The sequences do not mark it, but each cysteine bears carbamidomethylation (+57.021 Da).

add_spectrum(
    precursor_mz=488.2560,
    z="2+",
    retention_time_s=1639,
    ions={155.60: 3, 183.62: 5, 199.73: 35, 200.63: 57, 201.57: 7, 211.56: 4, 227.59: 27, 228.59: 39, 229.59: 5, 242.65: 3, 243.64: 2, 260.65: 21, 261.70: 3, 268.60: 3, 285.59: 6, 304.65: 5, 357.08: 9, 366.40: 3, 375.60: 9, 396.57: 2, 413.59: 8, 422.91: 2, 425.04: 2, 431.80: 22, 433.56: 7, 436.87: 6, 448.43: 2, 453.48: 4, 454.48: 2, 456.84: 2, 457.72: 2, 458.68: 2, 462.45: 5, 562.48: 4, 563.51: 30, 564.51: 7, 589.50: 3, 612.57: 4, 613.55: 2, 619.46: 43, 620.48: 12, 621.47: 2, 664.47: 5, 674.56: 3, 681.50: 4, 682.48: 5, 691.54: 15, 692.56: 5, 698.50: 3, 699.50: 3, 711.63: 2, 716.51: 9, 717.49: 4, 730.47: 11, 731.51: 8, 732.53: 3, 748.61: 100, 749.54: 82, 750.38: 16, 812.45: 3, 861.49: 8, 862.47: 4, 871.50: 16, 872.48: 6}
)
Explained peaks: {"260.65": "y2 +LK", "375.60": "y3 +D", "563.51": "y5 +ST", "691.54": "y6 +Q", "748.61": "y7 +G", "228.59": "b2 +NL", "413.59": "b4 +GQ", "716.51": "b7 +STD", "674.56": "y6-NH3", "730.47": "y7-H2O", "698.50": "b7-H2O", "699.50": "b7-NH3", "200.63": "a2", "564.51": "y5 iso1", "692.56": "y6 iso1", "717.49": "b7 iso1"}
Ranking:
- NLGQSTDLK: 99%
Modifications: none; Chemical formula: C40H70N12O16; Error: -6.0 ppm; Explained intensity: 44%; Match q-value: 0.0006; Protein: Amino-acid ABC transporter-binding protein YhdW (yhdW, Q88NB5); Protein's organism: Pseudomonas putida; Order not fixed by the main ion series: N1-L2, S5-T6, L8-K9

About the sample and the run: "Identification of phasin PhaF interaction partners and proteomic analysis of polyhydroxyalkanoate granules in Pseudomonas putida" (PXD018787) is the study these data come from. Species of origin: Pseudomonas putida KT2440. The sample: strain: KT2440; material: PHA granules; medium: M63 nitrogen-limited minimal medium with 15 mM sodium octanoate; time: 24 hours; extract: sucrose gradient granule isolation. Digest: trypsin. The mass spectrometer used was LTQ Orbitrap Velos, with CID as the fragmentation method. Low-resolution MS/MS; allow 0.5 m/z on fragment masses.